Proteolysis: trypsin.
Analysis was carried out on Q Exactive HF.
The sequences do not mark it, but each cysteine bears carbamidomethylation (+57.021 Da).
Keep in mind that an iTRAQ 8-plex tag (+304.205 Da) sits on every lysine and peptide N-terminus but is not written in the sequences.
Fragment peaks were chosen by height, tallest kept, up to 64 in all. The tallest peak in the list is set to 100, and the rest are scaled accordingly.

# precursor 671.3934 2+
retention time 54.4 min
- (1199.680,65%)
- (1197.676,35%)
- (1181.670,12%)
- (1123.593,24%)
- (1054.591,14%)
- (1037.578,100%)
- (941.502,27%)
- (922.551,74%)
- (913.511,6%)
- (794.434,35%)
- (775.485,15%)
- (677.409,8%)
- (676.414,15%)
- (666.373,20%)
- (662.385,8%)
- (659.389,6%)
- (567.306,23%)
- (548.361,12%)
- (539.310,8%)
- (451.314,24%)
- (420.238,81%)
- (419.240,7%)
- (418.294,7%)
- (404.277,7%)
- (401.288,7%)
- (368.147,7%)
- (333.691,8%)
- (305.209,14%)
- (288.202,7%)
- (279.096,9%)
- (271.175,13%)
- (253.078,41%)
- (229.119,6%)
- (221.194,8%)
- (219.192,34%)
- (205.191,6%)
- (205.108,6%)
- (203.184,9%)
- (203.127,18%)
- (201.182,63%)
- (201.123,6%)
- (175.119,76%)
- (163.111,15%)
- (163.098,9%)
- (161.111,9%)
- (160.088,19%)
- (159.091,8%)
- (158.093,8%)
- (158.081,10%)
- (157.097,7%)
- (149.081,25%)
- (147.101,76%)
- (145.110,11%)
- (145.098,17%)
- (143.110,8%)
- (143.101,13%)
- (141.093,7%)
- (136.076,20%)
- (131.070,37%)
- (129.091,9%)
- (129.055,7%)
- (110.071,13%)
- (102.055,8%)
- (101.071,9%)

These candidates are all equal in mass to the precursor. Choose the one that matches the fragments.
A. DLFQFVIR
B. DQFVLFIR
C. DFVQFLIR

DFVQFLIR, listed as C.

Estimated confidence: almost certain, 99%
Fragment ions:
1037.578 b6-NH3
420.238 b1
175.119 y1
922.551 y7
794.434 b4
941.502 b5
567.306 b2
666.373 b3
676.414 y5
775.485 y6
1054.591 b6
271.175 y2-NH3
548.361 y4
101.071 imm(Q)
539.310 a2
662.385 precursor-H2O++
158.093 y1-NH3
288.202 y2
401.288 y3
913.511 a5
659.389 y5-NH3